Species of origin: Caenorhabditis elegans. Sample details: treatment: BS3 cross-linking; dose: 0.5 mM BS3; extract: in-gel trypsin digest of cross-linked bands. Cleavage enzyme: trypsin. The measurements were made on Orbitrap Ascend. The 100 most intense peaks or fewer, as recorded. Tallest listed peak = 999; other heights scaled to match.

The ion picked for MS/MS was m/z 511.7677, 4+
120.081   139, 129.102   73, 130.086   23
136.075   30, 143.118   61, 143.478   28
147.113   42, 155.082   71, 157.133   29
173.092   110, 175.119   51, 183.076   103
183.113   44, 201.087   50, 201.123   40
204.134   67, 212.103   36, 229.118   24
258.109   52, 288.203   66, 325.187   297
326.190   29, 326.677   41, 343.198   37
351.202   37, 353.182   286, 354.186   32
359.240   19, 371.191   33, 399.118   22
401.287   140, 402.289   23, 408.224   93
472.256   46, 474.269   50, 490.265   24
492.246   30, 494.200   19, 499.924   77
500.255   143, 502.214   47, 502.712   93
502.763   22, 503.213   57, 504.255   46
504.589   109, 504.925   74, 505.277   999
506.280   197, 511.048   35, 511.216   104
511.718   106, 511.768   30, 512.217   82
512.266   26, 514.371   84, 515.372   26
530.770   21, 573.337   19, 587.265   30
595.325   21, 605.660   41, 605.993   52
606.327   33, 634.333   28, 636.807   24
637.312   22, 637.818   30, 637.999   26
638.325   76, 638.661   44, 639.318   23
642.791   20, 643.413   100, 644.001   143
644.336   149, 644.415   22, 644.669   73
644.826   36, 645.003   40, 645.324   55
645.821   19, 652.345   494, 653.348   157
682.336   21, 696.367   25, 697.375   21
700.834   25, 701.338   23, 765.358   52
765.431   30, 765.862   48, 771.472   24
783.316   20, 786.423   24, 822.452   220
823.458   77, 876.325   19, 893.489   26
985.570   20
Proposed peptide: IDDK[Carboxymethyl]DASQKDVQELLLR (confidence 20%) / IDDKDASQK[Carboxymethyl]DVQELLLR (confidence 15%) / anything else (confidence 65%)
Assignments, taking the likeliest candidate:
m/z 401.287: y3
m/z 643.413: y5
m/z 514.371: y4
m/z 288.203: y2
m/z 175.119: y1
m/z 201.123: a2
m/z 511.768: prec++++
m/z 515.372: y4 isotope
m/z 771.472: y6
m/z 229.118: b2
m/z 402.289: y3 isotope
m/z 644.415: y5 isotope
m/z 985.570: y8